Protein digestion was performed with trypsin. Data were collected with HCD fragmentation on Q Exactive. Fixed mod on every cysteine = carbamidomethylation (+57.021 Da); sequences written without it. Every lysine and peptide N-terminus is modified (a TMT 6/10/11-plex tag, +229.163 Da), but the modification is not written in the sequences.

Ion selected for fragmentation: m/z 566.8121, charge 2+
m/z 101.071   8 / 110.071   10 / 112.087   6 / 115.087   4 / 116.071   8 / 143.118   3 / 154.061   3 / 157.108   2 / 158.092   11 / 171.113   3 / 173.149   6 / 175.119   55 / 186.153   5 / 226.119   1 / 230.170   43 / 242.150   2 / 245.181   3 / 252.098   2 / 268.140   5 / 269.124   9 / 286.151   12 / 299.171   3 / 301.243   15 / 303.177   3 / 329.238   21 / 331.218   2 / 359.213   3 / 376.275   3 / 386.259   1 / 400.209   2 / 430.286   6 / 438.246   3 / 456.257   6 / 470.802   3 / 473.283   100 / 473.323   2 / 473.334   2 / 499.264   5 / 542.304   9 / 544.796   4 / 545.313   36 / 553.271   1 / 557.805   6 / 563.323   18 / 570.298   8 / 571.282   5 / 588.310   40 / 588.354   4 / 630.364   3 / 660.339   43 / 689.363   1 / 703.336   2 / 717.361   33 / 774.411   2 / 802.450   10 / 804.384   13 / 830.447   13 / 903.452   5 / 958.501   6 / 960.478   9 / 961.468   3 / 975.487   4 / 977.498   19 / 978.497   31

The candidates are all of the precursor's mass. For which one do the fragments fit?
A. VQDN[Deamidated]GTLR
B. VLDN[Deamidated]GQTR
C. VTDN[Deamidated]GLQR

Answer: C, VTDN[Deamidated]GLQR. In terms of matched b and y ions, the counts are 4 for A, 4 for B and 13 for C.

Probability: 99%
Peak identities:
y4 473.283
y1 175.119
cleaved tag 230.170
b4 660.339
y5 588.310
b3 545.313
b5 717.361
b1 329.238
a1 301.243
b6 830.447
y7 804.384
y2-NH3 286.151
y1-NH3 158.092
a6 802.450
immonium Q 101.071
b7 958.501
b2 430.286
y4-NH3 456.257
prec-H2O^2 557.805
immonium R-NH3 112.087
y5-NH3 571.282
y2 303.177
internal GL-CO 143.118
internal GL 171.113
internal GLQ 299.171
y1-H2O 157.108
y6 703.336
internal LQ 242.150
a5 689.363